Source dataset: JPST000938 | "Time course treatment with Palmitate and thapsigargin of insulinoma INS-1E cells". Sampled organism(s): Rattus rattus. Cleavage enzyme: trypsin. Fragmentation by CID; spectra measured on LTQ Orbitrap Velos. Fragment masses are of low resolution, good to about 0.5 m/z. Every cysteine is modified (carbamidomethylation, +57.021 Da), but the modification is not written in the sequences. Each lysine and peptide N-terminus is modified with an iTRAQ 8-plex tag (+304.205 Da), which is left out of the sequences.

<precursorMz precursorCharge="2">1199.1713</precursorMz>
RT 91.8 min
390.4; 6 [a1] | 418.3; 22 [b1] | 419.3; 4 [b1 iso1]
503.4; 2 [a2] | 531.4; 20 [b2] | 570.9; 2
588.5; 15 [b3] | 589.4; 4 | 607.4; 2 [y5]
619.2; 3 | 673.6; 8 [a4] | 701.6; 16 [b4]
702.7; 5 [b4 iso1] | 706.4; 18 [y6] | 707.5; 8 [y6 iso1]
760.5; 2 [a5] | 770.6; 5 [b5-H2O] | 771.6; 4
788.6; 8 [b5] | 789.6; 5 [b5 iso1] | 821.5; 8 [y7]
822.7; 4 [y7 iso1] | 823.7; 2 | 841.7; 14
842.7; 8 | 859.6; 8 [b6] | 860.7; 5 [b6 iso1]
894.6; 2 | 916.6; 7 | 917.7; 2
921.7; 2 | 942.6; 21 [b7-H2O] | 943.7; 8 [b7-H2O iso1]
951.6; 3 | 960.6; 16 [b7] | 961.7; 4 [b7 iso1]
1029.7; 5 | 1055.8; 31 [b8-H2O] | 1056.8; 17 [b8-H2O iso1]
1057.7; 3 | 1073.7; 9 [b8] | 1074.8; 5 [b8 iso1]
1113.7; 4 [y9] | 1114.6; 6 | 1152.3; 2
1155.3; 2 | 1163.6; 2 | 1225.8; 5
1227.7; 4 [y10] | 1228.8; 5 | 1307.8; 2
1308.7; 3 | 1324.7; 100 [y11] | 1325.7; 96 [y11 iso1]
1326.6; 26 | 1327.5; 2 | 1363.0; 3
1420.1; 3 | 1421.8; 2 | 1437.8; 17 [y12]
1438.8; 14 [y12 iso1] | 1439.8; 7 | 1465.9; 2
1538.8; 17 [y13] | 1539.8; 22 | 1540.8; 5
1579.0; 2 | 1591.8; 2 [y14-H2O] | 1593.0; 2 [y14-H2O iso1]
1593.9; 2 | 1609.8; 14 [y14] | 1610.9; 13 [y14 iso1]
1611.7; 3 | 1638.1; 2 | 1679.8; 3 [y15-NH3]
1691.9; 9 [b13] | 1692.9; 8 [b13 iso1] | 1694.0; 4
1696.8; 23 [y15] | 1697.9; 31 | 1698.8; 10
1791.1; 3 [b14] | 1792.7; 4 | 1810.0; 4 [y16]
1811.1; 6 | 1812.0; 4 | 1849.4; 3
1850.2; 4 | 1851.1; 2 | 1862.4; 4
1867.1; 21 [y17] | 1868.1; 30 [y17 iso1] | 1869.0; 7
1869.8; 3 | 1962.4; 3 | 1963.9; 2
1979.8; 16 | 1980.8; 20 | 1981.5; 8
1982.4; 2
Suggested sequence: LIGLSATLPNYEDVATFLR (confident, 99%)
Modifications: only the fixed ones
Share of listed intensity explained: 69%
Order not fixed by the main ion series: Y11-E12, A15-R19